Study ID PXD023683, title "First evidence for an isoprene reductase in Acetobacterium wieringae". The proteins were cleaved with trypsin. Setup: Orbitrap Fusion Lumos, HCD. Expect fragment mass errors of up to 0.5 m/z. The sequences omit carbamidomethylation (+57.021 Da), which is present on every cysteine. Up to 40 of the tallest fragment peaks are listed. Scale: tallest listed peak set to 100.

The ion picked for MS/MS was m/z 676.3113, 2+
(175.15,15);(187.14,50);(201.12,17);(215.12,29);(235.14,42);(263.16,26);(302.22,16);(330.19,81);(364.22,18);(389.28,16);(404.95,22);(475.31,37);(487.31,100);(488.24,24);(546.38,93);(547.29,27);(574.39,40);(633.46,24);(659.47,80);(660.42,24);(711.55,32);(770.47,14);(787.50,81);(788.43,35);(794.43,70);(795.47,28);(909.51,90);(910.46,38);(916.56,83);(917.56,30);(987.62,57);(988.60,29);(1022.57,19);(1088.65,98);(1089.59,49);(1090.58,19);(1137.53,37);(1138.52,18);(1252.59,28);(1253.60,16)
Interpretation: VDDLDGYSPGWK
Match probability: 99%
Chemical formula: C61H86N14O21 | Calculated mass: 1350.6092 Da | Cleavages seen: 7 of 11 | Neutral mass: 1350.608 Da | Residues the ladder does not order: G6-Y7, P9-K12
Ions assigned:
a(2)	187.14
b(2)	215.12
a(3)	302.22
b(3)	330.19
y(4)	487.31
y(4) 13C	488.24
y(5)	574.39
y(7)	794.43
y(7) 13C	795.47
y(8)	909.51
y(8) 13C	910.46
y(9)	1022.57
y(10)	1137.53
y(10) 13C	1138.52
y(11)	1252.59
y(11) 13C	1253.60